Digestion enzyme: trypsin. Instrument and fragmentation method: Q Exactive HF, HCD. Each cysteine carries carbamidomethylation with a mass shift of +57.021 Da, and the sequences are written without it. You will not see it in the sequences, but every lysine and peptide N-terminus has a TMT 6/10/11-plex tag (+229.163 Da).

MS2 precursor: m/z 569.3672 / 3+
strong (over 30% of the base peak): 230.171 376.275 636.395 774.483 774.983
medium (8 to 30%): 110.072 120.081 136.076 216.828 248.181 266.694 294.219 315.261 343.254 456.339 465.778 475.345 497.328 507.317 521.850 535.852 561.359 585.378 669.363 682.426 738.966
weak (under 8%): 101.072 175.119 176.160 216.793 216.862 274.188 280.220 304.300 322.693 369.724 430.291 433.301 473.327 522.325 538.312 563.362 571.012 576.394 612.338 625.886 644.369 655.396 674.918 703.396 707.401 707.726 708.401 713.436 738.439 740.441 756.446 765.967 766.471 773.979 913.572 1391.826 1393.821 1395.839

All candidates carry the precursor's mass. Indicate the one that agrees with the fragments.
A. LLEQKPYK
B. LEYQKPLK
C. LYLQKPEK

Answer: A
Matched fragment ions of the b and y series: 11 for A, 3 for B and 3 for C.

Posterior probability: 99%
Peak labels:
* 230.17 = cleaved tag
* 376.28 = y1
* 636.40 = y3
* 535.85 = b5(2+)
* 343.25 = b1
* 682.43 = y7(2+)
* 136.08 = imm(Y)
* 585.38 = b3
* 456.34 = b2
* 561.36 = y5(2+)
* 497.33 = y4(2+)
* 315.26 = a1
* 713.44 = b4
* 563.36 = p-H2O(3+)
* 625.89 = y6(2+)
* 101.07 = imm(Q)